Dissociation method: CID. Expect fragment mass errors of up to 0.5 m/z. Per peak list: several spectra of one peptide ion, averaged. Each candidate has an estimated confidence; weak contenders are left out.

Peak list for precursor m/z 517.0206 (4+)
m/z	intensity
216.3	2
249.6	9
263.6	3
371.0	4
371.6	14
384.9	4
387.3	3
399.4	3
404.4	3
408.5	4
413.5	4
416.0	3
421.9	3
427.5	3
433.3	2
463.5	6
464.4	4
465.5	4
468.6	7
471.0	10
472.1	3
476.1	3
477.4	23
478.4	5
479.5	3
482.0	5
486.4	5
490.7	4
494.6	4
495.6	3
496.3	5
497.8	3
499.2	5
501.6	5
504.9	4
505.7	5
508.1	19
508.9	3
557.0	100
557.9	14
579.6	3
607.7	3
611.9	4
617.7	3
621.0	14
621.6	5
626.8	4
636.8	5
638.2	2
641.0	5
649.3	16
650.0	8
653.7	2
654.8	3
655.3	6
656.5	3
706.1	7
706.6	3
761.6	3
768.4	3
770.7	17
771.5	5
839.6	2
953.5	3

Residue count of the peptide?
Peptide length = 18 residues.

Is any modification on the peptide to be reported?
Yes, namely carbamidomethylation on C13.

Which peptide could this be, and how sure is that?
SKNPVEIGQPANC[Carbamidomethyl]ELRPR
Certainty: 0.99

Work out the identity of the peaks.
y9++ at 557.0, y9+++ at 371.6, y10++ at 621.0, y11++ at 649.3, y12+++ at 471.0, y13++ at 770.7, b6 at 655.3, b7 at 768.4, b9 at 953.5, b9++ at 477.4

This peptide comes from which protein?
Actin-related protein 4 (alp5, Q9P7X7), residues 206 to 223.

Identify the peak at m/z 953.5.
Peak m/z 953.5 -> b9: the first 9 residues (SKNPVEIGQ), charge 1+.